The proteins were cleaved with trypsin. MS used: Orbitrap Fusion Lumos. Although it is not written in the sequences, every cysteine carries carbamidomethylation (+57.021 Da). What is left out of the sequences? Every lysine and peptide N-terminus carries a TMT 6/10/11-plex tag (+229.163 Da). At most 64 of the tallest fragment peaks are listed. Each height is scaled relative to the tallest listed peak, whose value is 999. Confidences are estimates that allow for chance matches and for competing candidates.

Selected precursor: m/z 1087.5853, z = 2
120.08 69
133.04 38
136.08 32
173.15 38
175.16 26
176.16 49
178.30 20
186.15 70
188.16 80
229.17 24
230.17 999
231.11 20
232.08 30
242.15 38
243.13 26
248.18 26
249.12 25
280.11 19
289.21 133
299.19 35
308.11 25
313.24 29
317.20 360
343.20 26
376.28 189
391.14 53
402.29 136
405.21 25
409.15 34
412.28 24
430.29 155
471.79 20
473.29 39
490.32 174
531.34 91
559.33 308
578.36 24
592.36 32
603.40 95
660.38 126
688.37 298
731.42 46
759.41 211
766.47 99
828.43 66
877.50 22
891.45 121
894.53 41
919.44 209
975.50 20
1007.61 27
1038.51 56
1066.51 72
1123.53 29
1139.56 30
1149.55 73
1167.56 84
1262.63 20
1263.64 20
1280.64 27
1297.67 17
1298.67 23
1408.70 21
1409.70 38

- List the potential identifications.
  SIEEACFTLQYLNK
ID confidence: confident

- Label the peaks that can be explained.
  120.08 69 imm F
133.04 38 imm C(cam)
136.08 32 imm Y
173.15 38 ?
175.16 26 ?
176.16 49 ?
178.30 20 ?
186.15 70 ?
188.16 80 ?
229.17 24 ?
230.17 999 tag ion
231.11 20 internal FT-H2O
232.08 30 internal AC
242.15 38 internal LQ
243.13 26 internal IE
248.18 26 ?
249.12 25 internal FT
280.11 19 internal CF-CO
289.21 133 a1
299.19 35 ?
308.11 25 internal CF
313.24 29 ?
317.20 360 b1
343.20 26 internal TLQ
376.28 189 y1
391.14 53 internal CFT-H2O
402.29 136 a2
405.21 25 internal LQY
409.15 34 internal CFT
412.28 24 b2-H2O
430.29 155 b2
471.79 20 ?
473.29 39 y2-NH3
490.32 174 y2
531.34 91 a3
559.33 308 b3
578.36 24 ?
592.36 32 ?
603.40 95 y3
660.38 126 a4
688.37 298 b4
731.42 46 a5
759.41 211 b5
766.47 99 y4
828.43 66 ?
877.50 22 y5-NH3
891.45 121 a6
894.53 41 y5
919.44 209 b6
975.50 20 ?
1007.61 27 y6
1038.51 56 a7
1066.51 72 b7
1123.53 29 ?
1139.56 30 a8
1149.55 73 b8-H2O
1167.56 84 b8
1262.63 20 b9-H2O
1263.64 20 b9-H2O isotope
1280.64 27 b9
1297.67 17 ?
1298.67 23 ?
1408.70 21 b10
1409.70 38 ?

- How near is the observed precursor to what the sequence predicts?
  The theoretical value, m/z 1087.5820, yields a relative error of +3.0 ppm.